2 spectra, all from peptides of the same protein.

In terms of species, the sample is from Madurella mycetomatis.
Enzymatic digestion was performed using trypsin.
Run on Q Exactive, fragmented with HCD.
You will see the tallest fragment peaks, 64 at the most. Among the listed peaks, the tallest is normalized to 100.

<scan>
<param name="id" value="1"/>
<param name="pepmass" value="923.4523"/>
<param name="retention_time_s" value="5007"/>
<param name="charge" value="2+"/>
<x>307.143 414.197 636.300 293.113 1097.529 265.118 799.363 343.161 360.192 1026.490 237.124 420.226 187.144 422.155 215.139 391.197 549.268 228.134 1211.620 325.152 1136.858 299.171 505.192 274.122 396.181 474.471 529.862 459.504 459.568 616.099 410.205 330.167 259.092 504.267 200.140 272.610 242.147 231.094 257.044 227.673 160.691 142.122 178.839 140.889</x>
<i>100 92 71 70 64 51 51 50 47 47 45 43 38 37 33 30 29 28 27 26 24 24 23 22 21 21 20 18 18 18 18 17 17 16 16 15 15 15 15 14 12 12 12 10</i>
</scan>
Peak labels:
m/z 307.143: y2
m/z 420.226: y3
m/z 549.268: y4
m/z 799.363: y6
m/z 1026.490: y8
m/z 1097.529: y9
m/z 215.139: b2
m/z 360.192: b3-H2O
m/z 187.144: a2
m/z 299.171: int LAN
m/z 330.167: int SEL
m/z 391.197: int NLY
m/z 422.155: int YEE
Peptide call: LTYEELANLYSELC(cam)K
Estimated confidence: 0.99
Alternatives: n/a

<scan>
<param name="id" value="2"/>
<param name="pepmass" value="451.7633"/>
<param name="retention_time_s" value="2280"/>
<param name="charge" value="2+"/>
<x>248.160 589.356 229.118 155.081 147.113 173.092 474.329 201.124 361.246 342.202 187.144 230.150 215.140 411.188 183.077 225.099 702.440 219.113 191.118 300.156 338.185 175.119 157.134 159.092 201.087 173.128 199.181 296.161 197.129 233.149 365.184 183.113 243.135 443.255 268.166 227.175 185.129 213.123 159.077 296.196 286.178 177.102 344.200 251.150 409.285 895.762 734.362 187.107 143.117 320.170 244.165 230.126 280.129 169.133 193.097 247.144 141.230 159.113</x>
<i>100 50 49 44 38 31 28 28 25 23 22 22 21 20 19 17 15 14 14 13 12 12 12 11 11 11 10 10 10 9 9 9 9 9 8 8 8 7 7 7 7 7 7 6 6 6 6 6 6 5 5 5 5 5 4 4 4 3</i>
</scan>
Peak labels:
m/z 147.113: y1
m/z 248.160: y2
m/z 361.246: y3
m/z 474.329: y4
m/z 589.356: y5
m/z 702.440: y6
m/z 201.087: b2
m/z 230.150: y2-H2O
m/z 183.077: b2-H2O
m/z 296.161: b3-H2O
m/z 411.188: b4-H2O
m/z 173.092: a2
m/z 286.178: a3
m/z 157.134: int AL-CO
m/z 185.129: int AL
m/z 187.144: int IT-CO
m/z 197.129: int IT-H2O
m/z 199.181: int LI-CO
m/z 201.124: int LD-CO
m/z 215.140: int IT
m/z 227.175: int LI
m/z 229.118: int LD
m/z 300.156: int ALD
m/z 342.202: int LDL
Peptide call: EALDLITK
Estimated confidence: 0.99
Alternatives: n/a

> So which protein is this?
Enolase (MMYC01_204193, A0A175W3F4).

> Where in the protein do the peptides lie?
EALDLITK (223-230), LTYEELANLYSELCK (275-289).

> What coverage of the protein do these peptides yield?
23/438 residues (5%).